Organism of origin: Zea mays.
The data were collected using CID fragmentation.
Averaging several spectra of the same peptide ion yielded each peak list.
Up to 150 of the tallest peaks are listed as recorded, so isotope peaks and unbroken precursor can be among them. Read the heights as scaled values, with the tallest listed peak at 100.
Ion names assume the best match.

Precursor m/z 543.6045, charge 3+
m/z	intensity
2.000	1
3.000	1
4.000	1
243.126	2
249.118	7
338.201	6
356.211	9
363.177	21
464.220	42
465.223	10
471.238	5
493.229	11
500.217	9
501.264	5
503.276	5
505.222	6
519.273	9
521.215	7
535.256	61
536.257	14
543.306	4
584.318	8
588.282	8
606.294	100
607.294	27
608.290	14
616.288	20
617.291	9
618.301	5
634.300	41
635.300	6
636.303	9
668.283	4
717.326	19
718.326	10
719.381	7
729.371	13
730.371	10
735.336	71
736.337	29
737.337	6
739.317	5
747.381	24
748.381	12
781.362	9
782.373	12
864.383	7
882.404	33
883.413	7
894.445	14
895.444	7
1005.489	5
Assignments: 363.177 (y3 +GMR), 464.220 (y4 +T), 535.256 (y5 +A), 606.294 (y6 +A), 735.336 (y7 +E), 882.404 (y8 +F), 243.126 (b2 +EL), 356.211 (b3 +I), 519.273 (b4 +Y), 634.300 (b5 +D), 747.381 (b6 +L), 894.445 (b7 +F), 588.282 (y6-H2O), 717.326 (y7-H2O), 864.383 (y8-H2O), 338.201 (b3-H2O), 501.264 (b4-H2O), 616.288 (b5-H2O), 729.371 (b6-H2O), 1005.489 (b8-H2O), 719.381 (a6), 505.222 (DLFE internal), 465.223 (y4+i), 536.257 (y5+i), 607.294 (y6+i), 608.290 (y6+2i), 617.291 (b5-H2O+i), 618.301 (b5-H2O+2i), 635.300 (b5+i), 718.326 (y7-H2O+i), 730.371 (b6-H2O+i), 736.337 (y7+i), 737.337 (y7+2i), 748.381 (b6+i), 883.413 (y8+i), 895.444 (b7+i)
Shortlist: {"ELIYDLFEAATGMR": "secure"}
Modified residues: none
Monoisotopic mass: 1627.7916 Da
Matched intensity: 88%